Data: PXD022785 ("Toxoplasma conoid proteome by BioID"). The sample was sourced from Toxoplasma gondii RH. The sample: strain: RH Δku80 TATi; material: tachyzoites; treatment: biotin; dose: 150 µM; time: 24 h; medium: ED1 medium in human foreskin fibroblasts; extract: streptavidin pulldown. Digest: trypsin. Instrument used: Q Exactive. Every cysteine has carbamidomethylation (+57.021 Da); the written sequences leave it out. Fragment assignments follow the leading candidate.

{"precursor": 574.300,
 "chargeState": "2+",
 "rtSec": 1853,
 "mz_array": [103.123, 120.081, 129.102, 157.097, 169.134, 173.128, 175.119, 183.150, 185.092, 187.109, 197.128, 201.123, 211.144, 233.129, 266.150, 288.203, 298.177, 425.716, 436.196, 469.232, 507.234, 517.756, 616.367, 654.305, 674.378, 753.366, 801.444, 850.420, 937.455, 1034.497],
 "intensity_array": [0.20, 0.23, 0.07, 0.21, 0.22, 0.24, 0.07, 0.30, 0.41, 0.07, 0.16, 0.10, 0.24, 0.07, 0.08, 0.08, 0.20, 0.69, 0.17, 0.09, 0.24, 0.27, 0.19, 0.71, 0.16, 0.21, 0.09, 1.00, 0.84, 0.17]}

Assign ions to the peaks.
120.081 F immonium, 157.097 internal PS-CO, 169.134 internal PV-CO, 175.119 y1, 183.150 a2, 185.092 internal PS, 197.128 internal PV, 211.144 b2, 298.177 b3, 425.716 y7^2, 436.196 y3, 469.232 y8^2, 507.234 y4, 517.756 y9^2, 654.305 y5, 753.366 y6, 850.420 y7, 937.455 y8, 1034.497 y9

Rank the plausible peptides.
LPSPVFACTR (0.99)

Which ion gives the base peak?
The ion observed at m/z 850.420 is y7. It represents the last 7 residues (PVFACTR), charge 1+.

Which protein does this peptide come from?
non-specific serine/threonine protein kinase (TGVEG_289050, V4Z0D1), residues 933 to 942; the same sequence is also encoded elsewhere (other genes: 1).

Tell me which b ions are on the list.
b2 and b3.

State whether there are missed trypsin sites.
Zero.